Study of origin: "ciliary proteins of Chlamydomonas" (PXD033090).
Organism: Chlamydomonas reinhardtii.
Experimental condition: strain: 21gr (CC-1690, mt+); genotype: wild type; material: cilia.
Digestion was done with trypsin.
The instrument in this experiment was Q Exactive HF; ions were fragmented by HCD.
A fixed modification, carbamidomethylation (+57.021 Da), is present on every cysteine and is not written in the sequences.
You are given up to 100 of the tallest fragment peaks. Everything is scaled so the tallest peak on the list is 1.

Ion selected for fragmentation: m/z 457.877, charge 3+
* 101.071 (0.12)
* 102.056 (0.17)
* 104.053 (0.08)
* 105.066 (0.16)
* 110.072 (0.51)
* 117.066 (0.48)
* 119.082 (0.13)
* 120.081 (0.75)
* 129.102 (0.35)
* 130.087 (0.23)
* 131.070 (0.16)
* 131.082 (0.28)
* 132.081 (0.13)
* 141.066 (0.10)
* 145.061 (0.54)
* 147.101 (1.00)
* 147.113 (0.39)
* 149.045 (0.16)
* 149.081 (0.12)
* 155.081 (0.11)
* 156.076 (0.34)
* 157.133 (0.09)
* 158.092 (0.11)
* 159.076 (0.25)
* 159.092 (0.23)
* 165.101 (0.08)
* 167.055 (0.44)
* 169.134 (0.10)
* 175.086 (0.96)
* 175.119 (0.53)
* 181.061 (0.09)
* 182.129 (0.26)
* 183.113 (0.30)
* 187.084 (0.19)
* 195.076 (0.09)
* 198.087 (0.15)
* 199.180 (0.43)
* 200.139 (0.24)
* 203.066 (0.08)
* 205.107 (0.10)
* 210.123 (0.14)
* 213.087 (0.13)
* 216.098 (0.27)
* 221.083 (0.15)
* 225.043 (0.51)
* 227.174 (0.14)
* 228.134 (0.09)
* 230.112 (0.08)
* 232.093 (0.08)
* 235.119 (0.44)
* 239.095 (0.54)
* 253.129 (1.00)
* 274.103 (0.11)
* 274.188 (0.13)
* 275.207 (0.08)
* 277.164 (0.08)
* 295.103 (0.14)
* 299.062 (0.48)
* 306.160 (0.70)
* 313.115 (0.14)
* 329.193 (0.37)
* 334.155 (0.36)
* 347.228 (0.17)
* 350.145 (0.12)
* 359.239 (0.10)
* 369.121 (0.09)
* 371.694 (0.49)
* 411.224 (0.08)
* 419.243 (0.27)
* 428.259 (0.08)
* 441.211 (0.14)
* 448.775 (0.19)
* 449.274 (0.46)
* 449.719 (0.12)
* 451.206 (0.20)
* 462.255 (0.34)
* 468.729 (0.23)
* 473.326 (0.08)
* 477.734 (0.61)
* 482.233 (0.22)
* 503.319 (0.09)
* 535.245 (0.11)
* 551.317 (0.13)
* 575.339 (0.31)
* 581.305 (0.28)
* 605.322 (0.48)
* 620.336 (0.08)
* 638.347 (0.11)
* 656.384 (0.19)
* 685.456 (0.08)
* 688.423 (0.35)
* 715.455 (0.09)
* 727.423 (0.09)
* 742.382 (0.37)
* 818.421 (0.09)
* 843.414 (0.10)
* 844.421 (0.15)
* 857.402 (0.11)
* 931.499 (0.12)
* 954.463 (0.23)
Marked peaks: 175.119 = y1; 306.160 = y2; 419.243 = y3; 210.123 = y3(2+); 605.322 = y4; 742.382 = y5; 371.694 = y5(2+); 857.402 = y6; 954.463 = y7; 477.734 = y7(2+); 535.245 = y8(2+); 145.061 = b2; 232.093 = b3; 158.092 = y1-NH3; 468.729 = y7-H2O(2+); 117.066 = a2; 198.087 = int(GSA-H2O); 216.098 = int(GSA); 274.103 = int(SAD); 350.145 = int(PDH); 104.053 = imm M; 110.072 = imm H; 159.092 = imm W
Best candidate: SGSADPDHWIMR, probability 0.99
Backbone bonds with an ion: 10 of 11
Protein match: Dynein-1-beta heavy chain, flagellar inner arm I1 complex (DHC10, Q9MBF8)
Position in protein: 4492-4503
Taxon: Chlamydomonas reinhardtii